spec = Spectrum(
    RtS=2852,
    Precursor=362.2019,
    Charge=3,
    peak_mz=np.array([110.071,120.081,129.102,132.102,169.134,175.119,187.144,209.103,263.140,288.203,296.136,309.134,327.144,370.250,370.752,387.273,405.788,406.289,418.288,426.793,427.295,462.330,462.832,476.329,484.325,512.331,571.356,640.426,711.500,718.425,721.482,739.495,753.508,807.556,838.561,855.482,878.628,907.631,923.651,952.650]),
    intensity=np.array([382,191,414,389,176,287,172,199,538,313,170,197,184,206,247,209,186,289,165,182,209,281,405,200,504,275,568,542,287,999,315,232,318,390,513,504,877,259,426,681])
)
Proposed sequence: ASAHFSPVLR (prob. 99%)
Calculated monoisotopic mass: 1083.5825 Da | Share of listed intensity explained: 30% | Bond coverage: 7 of 9 | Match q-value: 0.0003 | From protein: Telomere length regulation protein TEL2 homolog (TELO2, Q9Y4R8) | Location: 55-64 | Species: Homo sapiens | Precursor neutral mass: 1083.584 Da
Fragment ions:
| m/z | ion |
|---|---|
| 175.119 | y1 |
| 288.203 | y2 |
| 387.273 | y3 |
| 484.325 | y4 |
| 571.356 | y5 |
| 718.425 | y6 |
| 855.482 | y7 |
| 296.136 | internal SAH |
| 110.071 | H immonium |
| 120.081 | F immonium |
Probably mixed in: RLNKKVVLL, charge 3, m/z 361.59; its peaks: y1 132.102, b4 512.331, b5 640.426, b6 739.495, b7 838.561

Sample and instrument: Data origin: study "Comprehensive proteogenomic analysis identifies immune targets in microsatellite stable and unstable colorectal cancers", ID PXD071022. Sample from Homo sapiens. Sample details: material: primary tumor tissue (colon); clinical group: gastrointestinal stromal tumor; extract: HLA class I peptides (W6/32 immunoprecipitation). The peptides were analyzed without enzymatic digestion. Instrument: Orbitrap Ascend.